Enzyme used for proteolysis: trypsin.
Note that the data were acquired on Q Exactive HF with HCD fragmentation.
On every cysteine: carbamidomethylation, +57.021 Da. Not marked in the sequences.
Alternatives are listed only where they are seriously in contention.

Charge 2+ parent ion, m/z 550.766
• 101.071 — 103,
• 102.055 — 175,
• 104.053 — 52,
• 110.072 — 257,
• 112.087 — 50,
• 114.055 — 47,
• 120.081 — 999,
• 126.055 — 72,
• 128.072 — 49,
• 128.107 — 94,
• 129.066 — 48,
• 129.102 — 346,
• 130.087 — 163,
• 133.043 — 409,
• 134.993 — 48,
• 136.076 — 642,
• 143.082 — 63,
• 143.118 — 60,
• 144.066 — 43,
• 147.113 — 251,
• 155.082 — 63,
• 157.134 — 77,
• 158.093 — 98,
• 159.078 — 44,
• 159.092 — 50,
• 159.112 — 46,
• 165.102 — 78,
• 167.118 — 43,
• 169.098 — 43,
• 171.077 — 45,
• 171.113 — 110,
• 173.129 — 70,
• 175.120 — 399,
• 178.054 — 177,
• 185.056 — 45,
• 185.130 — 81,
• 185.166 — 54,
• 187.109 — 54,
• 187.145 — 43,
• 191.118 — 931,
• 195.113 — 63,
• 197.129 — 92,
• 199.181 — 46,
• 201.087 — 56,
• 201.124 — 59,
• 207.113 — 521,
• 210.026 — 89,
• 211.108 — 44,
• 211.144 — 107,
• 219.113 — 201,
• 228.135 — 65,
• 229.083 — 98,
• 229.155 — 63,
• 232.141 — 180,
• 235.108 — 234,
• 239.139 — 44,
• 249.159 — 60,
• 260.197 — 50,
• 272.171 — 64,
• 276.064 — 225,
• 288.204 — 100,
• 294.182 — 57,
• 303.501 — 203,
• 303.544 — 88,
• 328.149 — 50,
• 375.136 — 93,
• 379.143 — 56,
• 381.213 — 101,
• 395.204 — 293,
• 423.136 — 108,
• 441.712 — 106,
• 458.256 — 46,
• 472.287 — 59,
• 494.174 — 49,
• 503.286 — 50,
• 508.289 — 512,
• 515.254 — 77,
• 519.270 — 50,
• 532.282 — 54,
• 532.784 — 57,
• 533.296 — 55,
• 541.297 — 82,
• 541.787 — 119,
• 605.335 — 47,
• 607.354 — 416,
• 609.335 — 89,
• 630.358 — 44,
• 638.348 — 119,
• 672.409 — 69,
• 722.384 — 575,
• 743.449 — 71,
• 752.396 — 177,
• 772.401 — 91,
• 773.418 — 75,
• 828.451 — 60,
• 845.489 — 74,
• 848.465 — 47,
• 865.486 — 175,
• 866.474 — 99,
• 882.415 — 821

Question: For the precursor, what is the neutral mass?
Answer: 1099.517 Da = 2 × (m/z − 1.00728).

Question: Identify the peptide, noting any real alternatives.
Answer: AFCDVLYGR (99%)

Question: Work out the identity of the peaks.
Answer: 112.087 R-NH3 immonium | 120.081 F immonium | 133.043 C(cam) immonium | 136.076 Y immonium | 158.093 y1-NH3+ | 175.120 y1+ | 191.118 a2+ | 219.113 b2+ | 232.141 y2+ | 276.064 int CD | 375.136 int CDV | 379.143 b3+ | 395.204 y3+ | 423.136 int FCD | 441.712 y7++ | 494.174 b4+ | 508.289 y4+ | 607.354 y5+ | 722.384 y6+ | 882.415 y7+